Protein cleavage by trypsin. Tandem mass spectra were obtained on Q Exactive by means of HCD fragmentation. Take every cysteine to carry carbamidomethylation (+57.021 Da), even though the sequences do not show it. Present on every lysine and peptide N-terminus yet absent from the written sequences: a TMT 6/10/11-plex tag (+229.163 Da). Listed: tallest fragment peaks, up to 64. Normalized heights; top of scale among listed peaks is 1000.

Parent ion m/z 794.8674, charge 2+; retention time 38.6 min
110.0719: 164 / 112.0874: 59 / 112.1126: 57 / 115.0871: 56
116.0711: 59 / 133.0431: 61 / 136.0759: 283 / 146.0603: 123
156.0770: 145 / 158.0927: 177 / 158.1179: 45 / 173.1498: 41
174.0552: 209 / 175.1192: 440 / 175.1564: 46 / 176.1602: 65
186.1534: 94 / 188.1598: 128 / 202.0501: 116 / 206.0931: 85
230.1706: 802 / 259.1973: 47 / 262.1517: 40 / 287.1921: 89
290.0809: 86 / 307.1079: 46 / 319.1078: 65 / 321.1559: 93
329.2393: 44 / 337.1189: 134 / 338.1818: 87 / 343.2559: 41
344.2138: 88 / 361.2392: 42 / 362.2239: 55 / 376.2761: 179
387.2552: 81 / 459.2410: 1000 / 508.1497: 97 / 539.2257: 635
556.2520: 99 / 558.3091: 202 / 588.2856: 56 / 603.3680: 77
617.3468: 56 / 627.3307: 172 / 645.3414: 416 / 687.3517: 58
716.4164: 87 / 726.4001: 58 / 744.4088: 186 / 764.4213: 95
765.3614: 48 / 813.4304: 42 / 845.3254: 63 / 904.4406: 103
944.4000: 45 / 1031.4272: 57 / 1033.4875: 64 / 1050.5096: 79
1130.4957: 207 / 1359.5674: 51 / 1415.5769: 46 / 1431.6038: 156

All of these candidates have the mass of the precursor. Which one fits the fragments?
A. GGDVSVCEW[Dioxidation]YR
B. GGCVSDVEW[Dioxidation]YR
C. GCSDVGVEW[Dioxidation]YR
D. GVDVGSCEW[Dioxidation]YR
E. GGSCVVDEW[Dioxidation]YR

Candidate A.

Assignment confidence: probable
Ion assignments: imm(R-NH3) 112.0874, imm(C(cam)) 133.0431, imm(Y) 136.0759, y1-NH3+ 158.0927, y1+ 175.1192, tag ion 230.1706, a1+ 259.1973, b1+ 287.1921, internal CE 290.0809, y2-NH3+ 321.1559, y2+ 338.1818, b2+ 344.2138, b3+ 459.2410, internal CEW[Dioxidation] 508.1497, y3-NH3+ 539.2257, y3+ 556.2520, b4+ 558.3091, a5+ 617.3468, b5-H2O+ 627.3307, b5+ 645.3414, a6+ 716.4164, b6-H2O+ 726.4001, b6+ 744.4088, y5+ 845.3254, b7+ 904.4406, y6+ 944.4000, y7+ 1031.4272, b8+ 1033.4875, y8+ 1130.4957